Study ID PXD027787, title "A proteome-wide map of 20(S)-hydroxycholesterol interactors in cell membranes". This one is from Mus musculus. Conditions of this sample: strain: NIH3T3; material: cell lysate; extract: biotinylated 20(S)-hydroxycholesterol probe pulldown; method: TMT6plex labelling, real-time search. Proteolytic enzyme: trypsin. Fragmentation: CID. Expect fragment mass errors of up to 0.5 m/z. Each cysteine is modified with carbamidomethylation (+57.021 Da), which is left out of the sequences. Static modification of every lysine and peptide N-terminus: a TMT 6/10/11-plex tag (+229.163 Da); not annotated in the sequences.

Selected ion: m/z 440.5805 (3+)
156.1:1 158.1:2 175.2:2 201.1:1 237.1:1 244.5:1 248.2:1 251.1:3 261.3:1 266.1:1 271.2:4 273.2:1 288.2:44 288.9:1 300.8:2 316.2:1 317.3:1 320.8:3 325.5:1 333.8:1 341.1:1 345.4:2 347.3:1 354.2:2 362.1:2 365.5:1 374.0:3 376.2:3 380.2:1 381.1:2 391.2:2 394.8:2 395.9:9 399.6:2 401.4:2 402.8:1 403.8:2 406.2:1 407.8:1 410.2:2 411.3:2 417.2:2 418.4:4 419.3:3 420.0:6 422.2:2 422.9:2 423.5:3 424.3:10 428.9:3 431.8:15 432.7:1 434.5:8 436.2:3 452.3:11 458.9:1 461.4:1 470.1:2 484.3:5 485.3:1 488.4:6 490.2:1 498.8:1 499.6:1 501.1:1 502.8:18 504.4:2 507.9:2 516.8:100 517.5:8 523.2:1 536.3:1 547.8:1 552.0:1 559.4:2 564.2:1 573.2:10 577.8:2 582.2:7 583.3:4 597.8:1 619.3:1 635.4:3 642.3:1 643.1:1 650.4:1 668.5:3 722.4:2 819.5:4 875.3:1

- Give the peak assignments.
  516.8 b7++, 288.2 y2, 452.3 b6++, 573.2 b8++, 484.3 b2-NH3, 819.5 y7, 635.4 y5, 417.2 y3, 345.4 b1, 175.2 y1, 485.3 b2-NH3 isotope

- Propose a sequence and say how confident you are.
  DRPSFAELR [99%]

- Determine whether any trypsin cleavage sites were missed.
  It has none.

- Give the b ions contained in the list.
  b1, b6, b7 and b8.